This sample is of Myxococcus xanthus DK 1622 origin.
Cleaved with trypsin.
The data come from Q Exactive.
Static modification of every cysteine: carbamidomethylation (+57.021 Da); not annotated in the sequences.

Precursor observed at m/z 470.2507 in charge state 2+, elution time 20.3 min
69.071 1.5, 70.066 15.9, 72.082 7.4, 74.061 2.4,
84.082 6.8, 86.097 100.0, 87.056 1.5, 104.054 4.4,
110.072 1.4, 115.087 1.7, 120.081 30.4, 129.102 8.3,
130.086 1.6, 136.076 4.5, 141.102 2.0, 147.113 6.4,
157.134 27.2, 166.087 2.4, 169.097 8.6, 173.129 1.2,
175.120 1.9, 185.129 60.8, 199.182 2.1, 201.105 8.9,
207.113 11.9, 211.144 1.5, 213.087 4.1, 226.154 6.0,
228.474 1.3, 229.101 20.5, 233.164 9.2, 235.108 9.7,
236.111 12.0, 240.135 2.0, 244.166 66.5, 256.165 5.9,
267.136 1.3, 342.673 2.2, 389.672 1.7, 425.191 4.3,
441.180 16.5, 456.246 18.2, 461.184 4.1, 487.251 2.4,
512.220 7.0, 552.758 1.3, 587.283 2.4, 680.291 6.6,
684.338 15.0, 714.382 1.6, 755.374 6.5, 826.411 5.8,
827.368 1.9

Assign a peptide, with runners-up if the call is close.
IAAPMPDPK - very strong, 99%

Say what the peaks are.
y1 147.11; y2 244.17; y4 456.25; y5 587.28; y6 684.34; y6++ 342.67; y7 755.37; y8 826.41; b2 185.13; b3 256.17; y1-H2O 129.10; y1-NH3 130.09; y2-H2O 226.15; a2 157.13; internal AP-CO 141.10; internal AP 169.10; internal PM-CO 201.11; internal PD 213.09; internal PM 229.10; internal AAP 240.14; internal PMPD 441.18; immonium P 70.07; immonium K-NH3 84.08; immonium L/I 86.10; immonium M 104.05

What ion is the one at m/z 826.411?
Identity of m/z 826.411: y8 - the last 8 residues (AAPMPDPK), charge 1+.

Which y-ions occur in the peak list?
y1, y2, y4, y5, y6, y7 and y8.

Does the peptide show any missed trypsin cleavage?
The peptide contains none.